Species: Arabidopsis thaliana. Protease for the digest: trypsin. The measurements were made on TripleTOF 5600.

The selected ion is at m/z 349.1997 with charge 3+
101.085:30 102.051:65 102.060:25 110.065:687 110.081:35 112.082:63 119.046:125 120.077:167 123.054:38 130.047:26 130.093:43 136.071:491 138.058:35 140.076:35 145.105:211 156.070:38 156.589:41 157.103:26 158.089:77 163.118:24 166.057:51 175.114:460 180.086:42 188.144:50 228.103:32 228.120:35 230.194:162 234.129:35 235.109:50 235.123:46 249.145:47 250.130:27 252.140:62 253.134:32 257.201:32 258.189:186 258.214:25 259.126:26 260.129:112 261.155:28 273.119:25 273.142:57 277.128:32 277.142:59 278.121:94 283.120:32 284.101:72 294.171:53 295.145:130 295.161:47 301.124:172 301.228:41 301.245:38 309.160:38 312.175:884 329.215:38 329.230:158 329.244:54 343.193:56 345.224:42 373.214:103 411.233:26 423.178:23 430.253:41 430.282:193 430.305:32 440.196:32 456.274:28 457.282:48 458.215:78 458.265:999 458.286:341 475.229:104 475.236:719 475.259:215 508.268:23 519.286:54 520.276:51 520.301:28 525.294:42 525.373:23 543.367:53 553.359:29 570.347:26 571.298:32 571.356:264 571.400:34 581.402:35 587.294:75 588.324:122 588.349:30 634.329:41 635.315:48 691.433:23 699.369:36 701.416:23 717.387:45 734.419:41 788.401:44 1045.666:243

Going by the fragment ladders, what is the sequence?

Precursor m/z 349.1997, charge 3+, neutral mass 1044.577 Da.

The y ladder begins at 19.018 (water plus a proton) and is read from the C-terminus:
y2 312.175: +293.157 = tentatively H + R, order unknown
y3 475.236: +163.061 = Y
y4 588.324: +113.088 = L/I
y6 788.401: +200.077 = tentatively A + E, order unknown
Between the last y ion and the whole peptide (MH+): 257.18 = L/I with the terminal +144.10

b series from the N-terminal end, starting value H+ (1.007):
b1 258.189: +257.182 = L/I with the terminal +144.10
b2 329.230: +71.041 = A
b3 458.265: +129.035 = E
b4 571.356: +113.091 = L/I
b5 734.419: +163.063 = Y
What remains between the final b ion and the whole peptide (MH+, less water)? 293.15 = tentatively H + R, order unknown

The steps fix [+144.1021]-LAELY[293.157 Da], where a mass stands for residues that they leave open. I and L are not distinguished.

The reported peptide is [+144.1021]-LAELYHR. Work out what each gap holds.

293.157 = HR (calculated 293.160)
Whole peptide: calculated 1044.584 Da, measured 1044.577.

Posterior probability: 0.98
Ions assigned:
156.589 → y2²⁺
158.089 → y1-NH3
230.194 → a1
258.189 → b1
295.145 → y2-NH3
312.175 → y2
329.230 → b2
343.193 → prec-H2O³⁺
430.282 → a3
458.215 → y3-NH3
458.265 → b3
475.236 → y3
571.298 → y4-NH3
571.356 → b4
588.324 → y4
699.369 → y5-H2O
734.419 → b5
788.401 → y6